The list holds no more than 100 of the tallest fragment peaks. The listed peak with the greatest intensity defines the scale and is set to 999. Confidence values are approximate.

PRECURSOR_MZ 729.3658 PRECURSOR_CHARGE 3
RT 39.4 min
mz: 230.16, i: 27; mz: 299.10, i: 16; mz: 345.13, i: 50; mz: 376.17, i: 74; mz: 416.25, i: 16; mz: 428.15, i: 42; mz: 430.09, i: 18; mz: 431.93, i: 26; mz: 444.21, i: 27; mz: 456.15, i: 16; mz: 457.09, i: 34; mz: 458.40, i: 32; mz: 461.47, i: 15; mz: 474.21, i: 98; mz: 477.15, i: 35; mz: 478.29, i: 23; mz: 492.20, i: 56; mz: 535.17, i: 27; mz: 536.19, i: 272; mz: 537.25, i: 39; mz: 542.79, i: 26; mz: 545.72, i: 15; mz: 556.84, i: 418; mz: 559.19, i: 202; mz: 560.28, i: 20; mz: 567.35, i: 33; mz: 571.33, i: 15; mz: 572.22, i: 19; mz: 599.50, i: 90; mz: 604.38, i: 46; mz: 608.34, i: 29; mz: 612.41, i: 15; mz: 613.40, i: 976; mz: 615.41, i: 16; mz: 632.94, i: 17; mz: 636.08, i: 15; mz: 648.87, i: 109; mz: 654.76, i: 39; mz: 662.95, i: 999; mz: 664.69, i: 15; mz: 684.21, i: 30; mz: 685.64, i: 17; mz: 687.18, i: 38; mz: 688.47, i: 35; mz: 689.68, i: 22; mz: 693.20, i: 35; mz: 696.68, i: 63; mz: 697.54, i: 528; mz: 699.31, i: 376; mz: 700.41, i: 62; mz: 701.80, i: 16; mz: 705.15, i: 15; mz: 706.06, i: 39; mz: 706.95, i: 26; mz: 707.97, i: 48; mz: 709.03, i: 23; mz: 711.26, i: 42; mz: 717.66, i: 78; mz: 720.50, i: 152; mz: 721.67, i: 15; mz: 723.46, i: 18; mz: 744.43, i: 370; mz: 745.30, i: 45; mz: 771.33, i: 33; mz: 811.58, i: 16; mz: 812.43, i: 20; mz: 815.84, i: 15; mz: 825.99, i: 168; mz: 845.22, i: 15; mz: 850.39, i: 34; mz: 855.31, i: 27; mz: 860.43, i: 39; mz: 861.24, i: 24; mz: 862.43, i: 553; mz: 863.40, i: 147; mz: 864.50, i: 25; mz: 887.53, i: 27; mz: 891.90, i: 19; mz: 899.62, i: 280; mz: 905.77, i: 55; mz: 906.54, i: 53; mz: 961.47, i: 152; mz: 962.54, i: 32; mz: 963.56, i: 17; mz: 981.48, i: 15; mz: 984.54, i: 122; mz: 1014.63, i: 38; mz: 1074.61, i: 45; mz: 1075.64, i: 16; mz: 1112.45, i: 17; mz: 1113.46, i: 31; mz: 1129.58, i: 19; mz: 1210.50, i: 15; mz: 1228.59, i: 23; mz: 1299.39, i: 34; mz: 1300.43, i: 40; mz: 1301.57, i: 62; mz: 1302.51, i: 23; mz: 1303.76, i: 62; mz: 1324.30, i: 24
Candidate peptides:
1. (+229.16)-AEHC(+57.02)QQELVYYC(+57.02)K(+229.16) (0.99)
Modified residues: a TMT 6/10/11-plex tag on the N-terminus, carbamidomethylation on C4, carbamidomethylation on C12 and a TMT 6/10/11-plex tag on K13 | Explained intensity: 57% | Bond coverage: 9 of 12 | Measured neutral mass: 2185.076 Da
Peak annotations: 376.17 y1+; 536.19 y2+; 699.31 y3+; 862.43 y4+; 961.47 y5+; 1074.61 y6+; 567.35 b3+; 855.31 b5+; 428.15 b5++; 492.20 b6++; 1112.45 b7+; 556.84 b7++; 613.40 b8++; 662.95 b9++; 744.43 b10++; 825.99 b11++; 537.25 y2+ M+1; 700.41 y3+ M+1; 863.40 y4+ M+1; 962.54 y5+ M+1; 1075.64 y6+ M+1

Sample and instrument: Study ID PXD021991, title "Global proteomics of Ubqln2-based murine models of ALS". The study covers Homo sapiens and Mus musculus. Sample details: material: hippocampus; tmt channels: Ubqln2 knockout and wild type littermates mixed; method: TMT10-plex SPS-MS3, Orbitrap Fusion; fraction: 2. Enzyme: trypsin. The method of fragmentation was CID. Fragments were measured at unit resolution, so match them within 0.5 m/z.